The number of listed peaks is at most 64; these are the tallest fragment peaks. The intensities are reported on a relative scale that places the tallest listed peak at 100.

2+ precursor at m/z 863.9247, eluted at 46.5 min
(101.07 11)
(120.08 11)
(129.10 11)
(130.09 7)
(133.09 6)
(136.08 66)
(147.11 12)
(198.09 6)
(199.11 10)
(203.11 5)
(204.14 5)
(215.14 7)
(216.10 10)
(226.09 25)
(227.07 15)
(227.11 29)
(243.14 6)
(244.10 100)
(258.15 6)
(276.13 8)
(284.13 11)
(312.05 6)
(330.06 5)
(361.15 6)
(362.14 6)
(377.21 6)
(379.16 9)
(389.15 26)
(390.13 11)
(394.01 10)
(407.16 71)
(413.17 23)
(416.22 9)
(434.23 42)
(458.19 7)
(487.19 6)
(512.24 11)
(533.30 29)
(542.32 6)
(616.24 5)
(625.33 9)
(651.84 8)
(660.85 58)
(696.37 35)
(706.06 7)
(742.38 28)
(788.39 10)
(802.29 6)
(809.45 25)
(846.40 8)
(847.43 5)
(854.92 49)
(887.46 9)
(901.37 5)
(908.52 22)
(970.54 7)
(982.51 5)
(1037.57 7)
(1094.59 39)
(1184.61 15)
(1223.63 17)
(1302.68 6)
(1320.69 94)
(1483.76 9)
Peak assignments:
a1	101.07
y1-H2O	129.10
y1-NH3	130.09
immonium Y	136.08
y1	147.11
internal PE-CO	199.11
a2	216.10
b2-H2O	226.09
b2-NH3	227.07
internal PE	227.11
b2	244.10
y2-H2O	258.15
internal PEG	284.13
y3	377.21
a3	379.16
b3-H2O	389.15
b3	407.16
internal PEGE	413.17
y4-H2O	416.22
y4	434.23
b4-NH3	487.19
internal PEGEV	512.24
y5	533.30
b5-NH3	616.24
internal PEGEVL	625.33
y12-H2O^2	651.84
y12^2	660.85
y6	696.37
y13^2	742.38
y7	809.45
p-H2O^2	854.92
b8-NH3	901.37
y8	908.52
y9	1037.57
y10	1094.59
y11	1223.63
y12-H2O	1302.68
y12	1320.69
y13	1483.76
Interpretation: QDYPEGEVLYVGTEK (confident, 99%)
Modified residues: none; Calculated mass: 1725.8097 Da; Intensity explained: 84%; Cleavages seen: 12 of 14; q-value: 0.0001; Taxon: Brochothrix thermosphacta

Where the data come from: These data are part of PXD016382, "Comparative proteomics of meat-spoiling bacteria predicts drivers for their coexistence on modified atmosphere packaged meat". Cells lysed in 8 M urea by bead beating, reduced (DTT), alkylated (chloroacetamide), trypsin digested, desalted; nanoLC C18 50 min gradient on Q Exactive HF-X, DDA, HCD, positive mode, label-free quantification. Experimental condition: material: bacterial cells; medium: meat simulation medium; time: exponential growth phase. The proteins were cleaved with trypsin. Data were collected with HCD fragmentation on Q Exactive HF-X.